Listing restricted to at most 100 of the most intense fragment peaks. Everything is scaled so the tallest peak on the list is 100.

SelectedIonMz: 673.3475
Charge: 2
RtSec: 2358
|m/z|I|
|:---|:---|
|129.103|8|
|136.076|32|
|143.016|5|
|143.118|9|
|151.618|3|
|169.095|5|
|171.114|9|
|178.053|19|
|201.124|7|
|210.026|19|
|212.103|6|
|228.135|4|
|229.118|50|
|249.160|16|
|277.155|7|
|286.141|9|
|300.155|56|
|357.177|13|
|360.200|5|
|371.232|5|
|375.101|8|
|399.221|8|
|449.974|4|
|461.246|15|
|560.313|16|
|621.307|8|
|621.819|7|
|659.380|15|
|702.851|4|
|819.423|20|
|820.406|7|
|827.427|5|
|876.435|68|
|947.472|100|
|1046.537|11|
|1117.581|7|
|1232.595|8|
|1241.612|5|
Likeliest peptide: IDAVAGC[+57.0215]VVTGAGR
Conf.: 99%
Runners-up: none in contention
Calculated mass: 1344.6820 Da; Error: -1.1 ppm; Share of listed intensity explained: 71%; Cleavages seen: 10 of 13; Order not shown by the fragments: G11-R14
What each peak is: {"360.200": "y4", "461.246": "y5 +T", "560.313": "y6 +V", "659.380": "y7 +V", "819.423": "y8 +C[+57.0215]", "876.435": "y9 +G", "947.472": "y10 +A", "1046.537": "y11 +V", "1117.581": "y12 +A", "1232.595": "y13 +D", "229.118": "b2 +ID", "300.155": "b3 +A", "399.221": "b4 +V", "201.124": "a2", "143.118": "internal AV-CO", "171.114": "internal AV", "228.135": "internal VAG", "286.141": "internal DAV", "357.177": "internal DAVA"}

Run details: Cleaved with trypsin. Instrument: Q Exactive, HCD.